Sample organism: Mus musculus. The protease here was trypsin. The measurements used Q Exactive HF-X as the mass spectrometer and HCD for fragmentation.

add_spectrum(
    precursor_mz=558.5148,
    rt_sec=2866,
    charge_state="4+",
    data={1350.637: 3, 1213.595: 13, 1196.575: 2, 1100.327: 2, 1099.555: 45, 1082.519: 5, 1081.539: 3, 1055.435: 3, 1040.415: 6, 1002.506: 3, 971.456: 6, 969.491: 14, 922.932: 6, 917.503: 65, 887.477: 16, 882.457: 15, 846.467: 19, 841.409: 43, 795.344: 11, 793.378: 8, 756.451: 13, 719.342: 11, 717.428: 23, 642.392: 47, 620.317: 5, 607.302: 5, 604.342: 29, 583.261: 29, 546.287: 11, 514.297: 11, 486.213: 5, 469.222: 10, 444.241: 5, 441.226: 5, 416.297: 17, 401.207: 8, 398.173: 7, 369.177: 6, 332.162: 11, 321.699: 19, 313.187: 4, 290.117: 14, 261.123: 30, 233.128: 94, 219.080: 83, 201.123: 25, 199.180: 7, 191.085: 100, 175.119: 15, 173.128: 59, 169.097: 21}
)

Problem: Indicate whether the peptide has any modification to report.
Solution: No modifications to list.

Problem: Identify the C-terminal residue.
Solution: Lysine, symbol K.

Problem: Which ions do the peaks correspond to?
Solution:
191.085  a2
233.128  internal PY-CO
219.080  b2
642.392  y5
1099.555  y9
841.409  y14^2
261.123  internal PY
583.261  internal PFSHN
169.097  internal AP
321.699  y5^2
416.297  y3
887.477  y7
290.117  b3
1213.595  y10
332.162  internal APY
719.342  y12^2
469.222  internal PFSH
922.932  y15^2
971.456  y16^2
607.302  y10^2
1082.519  y9-NH3
444.241  y7^2
313.187  y5-NH3^2
1081.539  y9-H2O
1002.506  y8
1196.575  y10-NH3

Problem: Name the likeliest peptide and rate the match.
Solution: SMAPYPFSHNPDMNPELRK
Conf.: very high